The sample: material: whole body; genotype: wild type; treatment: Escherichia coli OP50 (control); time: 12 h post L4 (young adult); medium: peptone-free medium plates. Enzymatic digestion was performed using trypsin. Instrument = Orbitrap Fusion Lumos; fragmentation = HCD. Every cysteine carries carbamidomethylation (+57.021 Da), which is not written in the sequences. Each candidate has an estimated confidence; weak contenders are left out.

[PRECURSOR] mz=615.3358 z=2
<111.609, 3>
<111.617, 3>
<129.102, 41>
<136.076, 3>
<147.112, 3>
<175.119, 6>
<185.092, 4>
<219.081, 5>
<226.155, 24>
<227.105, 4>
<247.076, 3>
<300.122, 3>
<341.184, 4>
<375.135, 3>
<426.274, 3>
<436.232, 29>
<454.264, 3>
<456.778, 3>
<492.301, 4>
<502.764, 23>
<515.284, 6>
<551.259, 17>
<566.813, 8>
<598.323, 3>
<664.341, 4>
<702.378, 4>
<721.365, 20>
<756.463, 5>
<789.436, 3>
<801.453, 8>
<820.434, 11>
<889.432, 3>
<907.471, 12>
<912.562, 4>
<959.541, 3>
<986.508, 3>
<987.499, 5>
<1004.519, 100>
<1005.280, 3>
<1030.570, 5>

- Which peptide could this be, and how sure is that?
  PKPSVGIN[Deamidated]GFGR (prob. 99%)

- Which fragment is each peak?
  175.119 (y1), 185.092 (PS internal), 226.155 (b2), 341.184 (PSVG internal), 436.232 (y4), 454.264 (PSVGI internal), 502.764 (y10++), 551.259 (y5), 566.813 (y11++), 664.341 (y6), 721.365 (y7), 820.434 (y8), 907.471 (y9), 986.508 (y10-H2O), 987.499 (y10-NH3), 1004.519 (y10)

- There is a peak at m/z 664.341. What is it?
  The signal at m/z 664.341 is annotated y6: the last 6 residues (INGFGR), charge 1+.

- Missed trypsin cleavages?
  Zero missed sites.

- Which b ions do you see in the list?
  b2.